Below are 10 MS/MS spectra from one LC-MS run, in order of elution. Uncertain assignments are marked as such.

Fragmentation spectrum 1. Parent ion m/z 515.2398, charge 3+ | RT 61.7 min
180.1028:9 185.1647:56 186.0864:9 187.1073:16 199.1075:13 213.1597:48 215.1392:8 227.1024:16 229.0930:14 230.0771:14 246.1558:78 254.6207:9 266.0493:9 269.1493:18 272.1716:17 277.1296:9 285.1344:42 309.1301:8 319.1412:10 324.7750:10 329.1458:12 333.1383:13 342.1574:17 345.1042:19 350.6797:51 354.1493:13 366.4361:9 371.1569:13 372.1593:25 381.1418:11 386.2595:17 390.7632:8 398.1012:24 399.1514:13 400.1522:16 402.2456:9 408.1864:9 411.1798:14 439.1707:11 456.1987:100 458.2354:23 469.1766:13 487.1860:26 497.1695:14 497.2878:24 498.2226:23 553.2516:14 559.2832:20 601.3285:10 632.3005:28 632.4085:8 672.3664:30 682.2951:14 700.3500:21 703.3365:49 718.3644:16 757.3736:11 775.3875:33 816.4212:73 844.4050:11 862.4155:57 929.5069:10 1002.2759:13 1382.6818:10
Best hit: FHGNPESGW(ox)NQVR (confidence 75%) or other (confidence 25%)
Labelled peaks:
  402.25 y3
  718.36 y5
  775.39 y6
  862.42 y7
  285.13 b2
  342.16 b3
  456.20 b4
  553.25 b5
  277.13 b5(2+)
  682.30 b6
  844.41 y7-H2O
  439.17 b4-NH3
  333.14 b6-NH3(2+)
  309.13 internal HGN
  371.16 internal PESG

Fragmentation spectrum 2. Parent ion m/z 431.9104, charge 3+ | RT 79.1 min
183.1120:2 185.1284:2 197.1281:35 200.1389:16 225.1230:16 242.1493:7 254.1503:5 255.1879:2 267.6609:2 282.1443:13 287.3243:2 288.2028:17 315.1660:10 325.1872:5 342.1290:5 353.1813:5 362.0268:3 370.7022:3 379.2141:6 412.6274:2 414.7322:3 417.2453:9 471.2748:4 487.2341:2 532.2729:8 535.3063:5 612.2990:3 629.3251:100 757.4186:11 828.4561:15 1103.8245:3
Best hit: (pyro)-EIGAIAKPDEIR (confidence 75%) or other (confidence 25%)
Labelled peaks:
  288.20 y2
  417.25 y3
  532.27 y4
  629.33 y5
  315.17 y5(2+)
  757.42 y6
  379.21 y6(2+)
  828.46 y7
  414.73 y7(2+)
  471.27 y8(2+)
  535.31 y10(2+)
  225.12 b2
  282.14 b3
  353.18 b4
  612.30 y5-NH3
  370.70 y6-NH3(2+)
  197.13 a2
  254.15 a3
  325.19 a4
  185.13 internal AI
  200.14 internal AK
  242.15 internal IGA
  342.13 internal PDE

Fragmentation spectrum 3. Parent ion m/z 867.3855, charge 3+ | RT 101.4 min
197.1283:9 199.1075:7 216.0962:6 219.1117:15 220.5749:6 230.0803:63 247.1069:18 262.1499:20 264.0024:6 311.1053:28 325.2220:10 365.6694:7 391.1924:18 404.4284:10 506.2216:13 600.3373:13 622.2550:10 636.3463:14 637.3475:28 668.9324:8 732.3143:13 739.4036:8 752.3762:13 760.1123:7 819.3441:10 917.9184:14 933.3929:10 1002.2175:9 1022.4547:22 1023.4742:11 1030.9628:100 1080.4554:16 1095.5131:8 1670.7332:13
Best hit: YM(ox)LDPENQRENLFNSPEDESR as its M+1 isotope (confidence 99%)
Elemental formula: C108H163N31O42S
Protein: YecA family protein (CT1066, Q8KDI4)
Labelled peaks:
  262.15 y2
  391.19 y3
  506.22 y4
  732.31 y6
  819.34 y7
  933.39 y8
  1080.46 y9
  917.92 y15(2+)
  1030.96 y17(2+)
  311.11 b2
  1022.45 y17-NH3(2+)
  247.11 b2-CH4SO

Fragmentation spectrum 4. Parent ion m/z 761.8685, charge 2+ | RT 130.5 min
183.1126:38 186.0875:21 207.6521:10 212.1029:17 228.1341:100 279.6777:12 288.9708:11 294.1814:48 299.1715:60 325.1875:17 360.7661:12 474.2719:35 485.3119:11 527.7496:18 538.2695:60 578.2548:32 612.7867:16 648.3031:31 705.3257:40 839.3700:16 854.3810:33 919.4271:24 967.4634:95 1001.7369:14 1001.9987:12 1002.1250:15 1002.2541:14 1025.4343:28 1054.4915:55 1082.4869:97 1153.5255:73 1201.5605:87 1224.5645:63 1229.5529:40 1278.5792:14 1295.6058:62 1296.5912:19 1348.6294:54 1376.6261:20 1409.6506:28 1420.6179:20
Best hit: LNAAADLGNGYFFK, carrying a sodium ion in place of a proton (+21.982 Da) at an undetermined site (confidence 90%)
Protein: Uncharacterized protein (CT1804, Q8KBI3)
Labelled peaks:
  294.18 y2
  1153.53 y10
  1224.56 y11
  612.79 y11(2+)
  1295.61 y12
  648.30 y12(2+)
  1409.65 y13
  705.33 y13(2+)
  228.13 b2
  299.17 b3
  578.25 b6
  919.43 b10
  1082.49 b11
  1229.55 b12
  1376.63 b13
  1278.58 y12-NH3
  1054.49 a11
  1201.56 a12
  1348.63 a13
  186.09 internal NA

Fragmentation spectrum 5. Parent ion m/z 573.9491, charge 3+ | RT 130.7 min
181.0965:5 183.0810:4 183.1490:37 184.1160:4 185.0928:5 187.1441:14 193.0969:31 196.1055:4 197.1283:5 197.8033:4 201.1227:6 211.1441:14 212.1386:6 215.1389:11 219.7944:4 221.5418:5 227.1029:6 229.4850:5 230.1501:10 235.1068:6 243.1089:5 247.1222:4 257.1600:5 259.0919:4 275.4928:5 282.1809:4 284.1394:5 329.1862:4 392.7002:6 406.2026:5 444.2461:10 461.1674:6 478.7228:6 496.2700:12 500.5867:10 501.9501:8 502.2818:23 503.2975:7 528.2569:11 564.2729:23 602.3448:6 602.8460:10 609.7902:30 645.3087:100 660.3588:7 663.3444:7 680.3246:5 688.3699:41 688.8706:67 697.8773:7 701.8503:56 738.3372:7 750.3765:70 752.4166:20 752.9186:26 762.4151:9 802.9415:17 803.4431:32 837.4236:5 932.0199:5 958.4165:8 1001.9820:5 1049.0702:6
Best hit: GYPLAYVGDVVGTGSSR and a sodium ion in place of a proton (+21.982 Da), position not fixed by the fragments (confidence 90%)
Protein: Aconitate hydratase B (acn, Q8KEY9)
Labelled peaks:
  406.20 y4
  564.27 y6
  663.34 y7
  762.42 y8
  478.72 y10(2+)
  528.26 y11(2+)
  609.79 y12(2+)
  645.31 y13(2+)
  701.85 y14(2+)
  750.38 y15(2+)
  500.59 y15(3+)
  958.42 b9
  193.10 a2
  282.18 internal PLA

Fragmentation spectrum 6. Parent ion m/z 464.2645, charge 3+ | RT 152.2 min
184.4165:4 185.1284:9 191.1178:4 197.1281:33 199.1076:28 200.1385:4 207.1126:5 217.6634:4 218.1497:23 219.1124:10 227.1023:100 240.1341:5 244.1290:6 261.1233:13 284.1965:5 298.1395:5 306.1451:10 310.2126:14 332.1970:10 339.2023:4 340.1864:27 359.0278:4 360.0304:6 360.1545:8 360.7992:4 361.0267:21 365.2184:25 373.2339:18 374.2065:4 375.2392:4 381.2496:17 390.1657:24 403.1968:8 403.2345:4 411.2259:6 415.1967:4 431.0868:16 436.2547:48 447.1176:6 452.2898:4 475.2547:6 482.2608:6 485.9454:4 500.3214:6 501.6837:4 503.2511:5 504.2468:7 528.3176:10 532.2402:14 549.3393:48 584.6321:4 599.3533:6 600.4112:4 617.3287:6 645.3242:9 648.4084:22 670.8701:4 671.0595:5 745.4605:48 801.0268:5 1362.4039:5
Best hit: AAYPEIPVIAFAK as its M+1 isotope (confidence 99%)
Elemental formula: C68H104N14O17
Protein: Uroporphyrinogen decarboxylase (hemE, Q8KAW2)
Labelled peaks:
  218.15 y2
  365.22 y3
  436.25 y4
  549.34 y5
  648.41 y6
  745.46 y7
  373.23 y7(2+)
  306.15 b3
  403.20 b4
  532.24 b5
  645.32 b6
  200.14 y2-H2O
  504.25 a5
  617.33 a6
  284.20 internal VIA
  310.21 internal IPV
  332.20 internal IAF
  340.19 internal PEI
  381.25 internal PVIA
  390.17 internal YPE
  403.23 internal IAFA
  503.25 internal YPEI
  528.32 internal PVIAF
  599.35 internal PVIAFA

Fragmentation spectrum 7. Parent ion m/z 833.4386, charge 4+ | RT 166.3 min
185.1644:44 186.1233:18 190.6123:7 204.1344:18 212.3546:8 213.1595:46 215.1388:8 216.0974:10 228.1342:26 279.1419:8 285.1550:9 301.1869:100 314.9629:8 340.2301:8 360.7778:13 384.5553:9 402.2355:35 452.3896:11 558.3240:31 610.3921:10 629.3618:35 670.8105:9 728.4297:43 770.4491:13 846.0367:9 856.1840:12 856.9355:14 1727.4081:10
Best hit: LVVQGITGGEGTFHTSQILEYGTNVVAGVTPGK as its M+1 isotope (confidence 80%) or LVVQGITGGEGTFHTSQILEYGTN(deam)VVAGVTPGK (confidence 10%)
Protein: Succinate--CoA ligase [ADP-forming] subunit alpha (sucD, Q8KFQ3)
Labelled peaks (top candidate):
  204.13 y2
  301.19 y3
  402.24 y4
  558.32 y6
  629.36 y7
  728.43 y8
  213.16 b2
  610.39 b6
  856.94 b17(2+)
  186.12 y2-H2O
  185.16 a2
  215.14 internal IT
  216.10 internal SQ
  228.13 internal VQ
  285.16 internal VQG

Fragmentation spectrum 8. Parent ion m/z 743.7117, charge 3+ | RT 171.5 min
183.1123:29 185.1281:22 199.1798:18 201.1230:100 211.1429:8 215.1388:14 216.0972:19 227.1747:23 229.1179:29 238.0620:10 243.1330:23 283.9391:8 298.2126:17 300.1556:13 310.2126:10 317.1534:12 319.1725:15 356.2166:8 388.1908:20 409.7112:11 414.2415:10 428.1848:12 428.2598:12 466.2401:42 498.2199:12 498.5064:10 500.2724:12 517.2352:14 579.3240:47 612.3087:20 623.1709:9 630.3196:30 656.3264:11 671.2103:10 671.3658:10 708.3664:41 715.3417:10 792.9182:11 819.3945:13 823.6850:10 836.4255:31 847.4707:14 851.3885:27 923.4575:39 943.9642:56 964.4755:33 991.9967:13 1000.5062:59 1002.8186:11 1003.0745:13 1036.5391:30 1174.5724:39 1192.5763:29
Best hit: EVISTDRLYDLSQELFSGR as its M+1 isotope (confidence 99%)
Elemental formula: C97H154N26O34
Protein: arsenite-transporting ATPase (CT1939, Q8KB52)
Labelled peaks:
  319.17 y3
  466.24 y4
  579.32 y5
  708.37 y6
  836.43 y7
  923.46 y8
  1036.54 y9
  943.96 y16(2+)
  1000.51 y17(2+)
  229.12 b2
  1192.58 b10
  819.39 y7-NH3
  409.71 y7-H2O(2+)
  992.00 y17-NH3(2+)
  1174.57 b10-H2O
  201.12 a2
  215.14 internal EL-CO
  216.10 internal SQ
  243.13 internal EL

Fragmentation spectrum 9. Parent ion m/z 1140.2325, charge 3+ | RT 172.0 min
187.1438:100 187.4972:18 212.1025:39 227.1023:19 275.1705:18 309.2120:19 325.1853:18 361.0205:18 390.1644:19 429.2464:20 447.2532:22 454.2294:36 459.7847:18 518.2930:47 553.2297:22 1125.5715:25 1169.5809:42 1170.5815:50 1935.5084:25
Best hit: TLPNLELHGLDM(ox)HIGSQIFDPEYYVAATQK as its M+2 isotope (confidence 50%) or other (confidence 50%)
Labelled peaks:
  275.17 y2
  447.25 y4
  518.29 y5
  1169.58 y10
  429.25 y4-H2O
  187.14 a2
  212.10 internal PN
  227.10 internal PE
  325.19 internal LPN
  390.16 internal PEY
  454.23 internal PNLE
  553.23 internal PEYY
  1170.58 y10+i

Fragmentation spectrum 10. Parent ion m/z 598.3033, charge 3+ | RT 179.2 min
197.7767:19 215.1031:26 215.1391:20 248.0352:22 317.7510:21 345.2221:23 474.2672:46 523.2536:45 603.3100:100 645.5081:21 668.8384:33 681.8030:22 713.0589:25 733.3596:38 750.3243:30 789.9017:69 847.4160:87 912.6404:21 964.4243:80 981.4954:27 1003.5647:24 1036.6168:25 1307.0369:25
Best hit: VDIEQEIDLIEEVAR with a sodium ion in place of a proton (+21.982 Da); the site is not settled (confidence 90%)
Protein: Phenylalanine--tRNA ligase beta subunit (pheT, Q8KEF9)
Labelled peaks:
  345.22 y3
  474.27 y4
  603.31 y5
  668.84 y11(2+)
  733.36 y12(2+)
  789.90 y13(2+)
  847.42 y14(2+)
  215.10 b2
  964.42 b8

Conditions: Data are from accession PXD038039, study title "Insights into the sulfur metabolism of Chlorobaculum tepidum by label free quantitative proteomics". Sample species: Chlorobaculum tepidum TLS. The sample: material: whole cell lysate; time: 40 hours post incubation. Proteins were proteolysed with trypsin. The experiment used HCD for fragmentation.